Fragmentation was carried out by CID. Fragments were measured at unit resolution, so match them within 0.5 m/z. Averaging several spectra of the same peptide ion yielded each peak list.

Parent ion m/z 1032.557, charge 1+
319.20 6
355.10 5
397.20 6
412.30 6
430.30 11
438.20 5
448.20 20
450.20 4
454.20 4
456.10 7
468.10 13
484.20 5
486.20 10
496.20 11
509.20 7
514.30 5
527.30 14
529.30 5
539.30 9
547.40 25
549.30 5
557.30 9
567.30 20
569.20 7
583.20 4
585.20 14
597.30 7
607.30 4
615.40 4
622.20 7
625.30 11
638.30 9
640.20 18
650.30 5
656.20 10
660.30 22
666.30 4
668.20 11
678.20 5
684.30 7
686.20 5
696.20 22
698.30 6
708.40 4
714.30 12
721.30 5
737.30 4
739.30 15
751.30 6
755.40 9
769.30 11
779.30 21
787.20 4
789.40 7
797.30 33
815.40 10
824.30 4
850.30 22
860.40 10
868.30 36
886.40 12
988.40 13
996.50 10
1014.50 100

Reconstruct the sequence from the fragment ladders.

The neutral mass calculated from the precursor m/z 1032.557 and charge 1+ is 1031.550 Da.

For the y series, read from the C-terminus and start from water plus a proton (19.018):
y(n) 448.20: +429.18 = a gap, not read here
y(n) 660.30: +212.10 = a gap consistent with D + P, or L/I + V
y(n) 789.40: +129.10 = E
y(n) 860.40: +71.00 = A
Remaining mass between the last y ion and MH+: 172.16 = a gap consistent with A + T, or D + G

From a start of one proton (1.007), the b ions read from the N-terminal end:
b(n) 486.20: +485.19 = a gap, not read here
b(n) 585.20: +99.00 = V
b(n) 714.30: +129.10 = E
b(n) 815.40: +101.10 = T
b(n) 886.40: +71.00 = A
Difference between MH+ less water and the last b ion: 128.15 = K/Q

The complement of y 660.30 lies 112.94 from b 486.20: L/I

That gives [172.16]AELVETA(K/Q); these steps do not settle the rest. Mass does not tell L from I, so L stands for either.

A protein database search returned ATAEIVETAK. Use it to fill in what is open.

172.16: AT, 172.085 by calculation
Its calculated mass is 1031.550 Da, and the precursor gives 1031.550.

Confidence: very strong, 99%
Annotated peaks:
448.20: y4
486.20: b5
557.30: a6
567.30: b6-H2O
585.20: b6
660.30: y6
714.30: b7
789.40: y7
797.30: b8-H2O
815.40: b8
860.40: y8
868.30: b9-H2O
886.40: b9
1014.50: parent-H2O